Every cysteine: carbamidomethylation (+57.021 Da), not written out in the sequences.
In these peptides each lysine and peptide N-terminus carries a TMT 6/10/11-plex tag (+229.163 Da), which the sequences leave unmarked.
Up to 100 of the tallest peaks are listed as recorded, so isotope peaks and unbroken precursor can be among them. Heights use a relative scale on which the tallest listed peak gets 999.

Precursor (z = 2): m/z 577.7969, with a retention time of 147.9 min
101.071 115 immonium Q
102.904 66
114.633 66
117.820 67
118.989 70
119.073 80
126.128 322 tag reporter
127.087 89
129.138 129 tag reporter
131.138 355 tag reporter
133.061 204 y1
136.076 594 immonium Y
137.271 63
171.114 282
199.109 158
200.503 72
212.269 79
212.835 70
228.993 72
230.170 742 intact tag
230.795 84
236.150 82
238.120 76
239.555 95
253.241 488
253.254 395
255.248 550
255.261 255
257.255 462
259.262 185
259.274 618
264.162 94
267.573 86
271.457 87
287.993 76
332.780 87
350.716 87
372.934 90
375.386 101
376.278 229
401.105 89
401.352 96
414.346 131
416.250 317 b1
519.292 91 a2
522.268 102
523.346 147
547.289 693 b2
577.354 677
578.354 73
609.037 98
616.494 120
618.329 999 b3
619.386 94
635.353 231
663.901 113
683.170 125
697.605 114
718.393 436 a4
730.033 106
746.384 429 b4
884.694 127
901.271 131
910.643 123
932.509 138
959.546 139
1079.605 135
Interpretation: WMAQYIN, 95%
Calculated mass: 1153.5793 Da
Matched intensity: 39%

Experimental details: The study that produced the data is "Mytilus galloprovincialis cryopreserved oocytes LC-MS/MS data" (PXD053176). In terms of species, the sample is from Mytilus galloprovincialis. Sample conditions: material: oocytes; multiplexed conditions: seawater control, DMSO 1.5 M, ethylene glycol 1.5 M, each cryoprotectant with flash freezing or monitored slow freezing; fraction: 6. enzyme=trypsin. Data acquired on LTQ Orbitrap Elite.